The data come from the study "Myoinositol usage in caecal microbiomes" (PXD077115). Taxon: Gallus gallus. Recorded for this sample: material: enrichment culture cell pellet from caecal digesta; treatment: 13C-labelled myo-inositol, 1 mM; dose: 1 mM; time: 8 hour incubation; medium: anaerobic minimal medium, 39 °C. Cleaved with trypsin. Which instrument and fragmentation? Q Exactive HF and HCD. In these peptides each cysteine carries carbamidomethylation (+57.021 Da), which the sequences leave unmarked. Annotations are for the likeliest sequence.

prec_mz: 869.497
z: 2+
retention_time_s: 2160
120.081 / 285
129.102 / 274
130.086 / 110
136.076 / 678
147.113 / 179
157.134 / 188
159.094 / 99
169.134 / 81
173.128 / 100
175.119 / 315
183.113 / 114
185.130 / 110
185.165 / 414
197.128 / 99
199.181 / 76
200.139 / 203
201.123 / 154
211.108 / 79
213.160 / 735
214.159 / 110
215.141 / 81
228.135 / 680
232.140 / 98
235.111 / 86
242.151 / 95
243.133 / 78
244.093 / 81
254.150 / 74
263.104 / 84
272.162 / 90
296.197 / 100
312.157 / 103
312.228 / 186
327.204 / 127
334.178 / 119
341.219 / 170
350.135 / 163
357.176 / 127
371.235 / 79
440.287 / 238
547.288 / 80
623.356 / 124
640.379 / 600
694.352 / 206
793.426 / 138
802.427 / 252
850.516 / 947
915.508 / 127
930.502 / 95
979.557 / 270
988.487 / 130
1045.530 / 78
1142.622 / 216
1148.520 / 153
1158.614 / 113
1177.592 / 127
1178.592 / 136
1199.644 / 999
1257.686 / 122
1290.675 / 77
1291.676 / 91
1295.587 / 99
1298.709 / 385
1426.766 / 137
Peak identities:
175.119 y1 +R
232.140 y2 +G
640.379 y6
850.516 y8 +PL
979.557 y9 +E
1142.622 y10 +Y
1199.644 y11 +G
1298.709 y12 +V
1426.766 y13 +Q
213.160 b2 +VL
312.228 b3 +V
440.287 b4 +Q
623.356 y6-NH3
185.165 a2
197.128 int(TL-H2O)
200.139 int(VQ-CO)
215.141 int(TL)
228.135 int(VQ)
254.150 int(TLG-H2O)
272.162 int(TLG)
327.204 int(VQV)
341.219 int(LVQ)
350.135 int(GYE)
136.076 imm(Y)
Sequences that fit:
- VLVQVGYEPLPPTLGR | high, 99%
Modifications: none | Molecular formula: C81H132N20O22 | Share of listed intensity explained: 62% | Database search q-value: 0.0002 | Neutral mass: 1736.979 Da